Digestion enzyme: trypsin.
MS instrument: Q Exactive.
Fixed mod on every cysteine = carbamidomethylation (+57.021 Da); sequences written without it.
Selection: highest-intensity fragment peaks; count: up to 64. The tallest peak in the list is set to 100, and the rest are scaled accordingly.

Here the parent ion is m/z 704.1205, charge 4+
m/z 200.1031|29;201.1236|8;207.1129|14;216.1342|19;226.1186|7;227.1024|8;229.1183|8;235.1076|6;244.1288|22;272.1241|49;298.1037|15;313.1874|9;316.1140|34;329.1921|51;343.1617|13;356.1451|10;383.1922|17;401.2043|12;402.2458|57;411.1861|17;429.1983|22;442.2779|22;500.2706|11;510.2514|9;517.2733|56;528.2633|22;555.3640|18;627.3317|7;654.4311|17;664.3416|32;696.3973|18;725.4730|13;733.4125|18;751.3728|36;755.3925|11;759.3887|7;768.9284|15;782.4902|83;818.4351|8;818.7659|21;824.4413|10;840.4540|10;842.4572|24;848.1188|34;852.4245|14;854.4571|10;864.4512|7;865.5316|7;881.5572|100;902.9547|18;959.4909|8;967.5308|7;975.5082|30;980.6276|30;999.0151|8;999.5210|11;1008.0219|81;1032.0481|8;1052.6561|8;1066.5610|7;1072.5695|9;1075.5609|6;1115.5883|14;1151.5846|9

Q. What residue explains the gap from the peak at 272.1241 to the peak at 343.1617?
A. Delta = 71.0376; match: alanine (A) (residue mass 71.0371).

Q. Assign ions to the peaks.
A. 402.2458 -> y4, 517.2733 -> y5, 664.3416 -> y6, 751.3728 -> y7, 864.4512 -> y8, 759.3887 -> y14^2, 852.4245 -> y15^2, 902.9547 -> y16^2, 959.4909 -> y17^2, 1008.0219 -> y18^2, 1115.5883 -> y20^2, 824.4413 -> y22^3, 848.1188 -> y23^3, 272.1241 -> b3, 343.1617 -> b4, 975.5082 -> b18^2, 1032.0481 -> b19^2, 1075.5609 -> b20^2, 999.0151 -> y18-18^2, 1066.5610 -> b20-18^2, 244.1288 -> a3, 200.1031 -> AQ internal, 201.1236 -> LS internal, 207.1129 -> SF-28 internal, 216.1342 -> SK internal, 227.1024 -> PE internal, 235.1076 -> SF internal, 313.1874 -> AQL internal, 401.2043 -> AELS internal, 999.5210 -> y18-18^2 iso1

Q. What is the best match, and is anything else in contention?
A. DGVAQLSKPLTWARPEAELSFDGGIR
ID confidence: 0.99
Probably mixed in: EADLVVGAVLIPGR, 2+, precursor 704.91. Ions: 316.1140 -> b3, 329.1921 -> y3, 429.1983 -> b4, 442.2779 -> y4, 528.2633 -> b5, 555.3640 -> y5, 627.3317 -> b6, 654.4311 -> y6, 755.3925 -> b8, 782.4902 -> y8, 854.4571 -> b9, 881.5572 -> y9, 980.6276 -> y10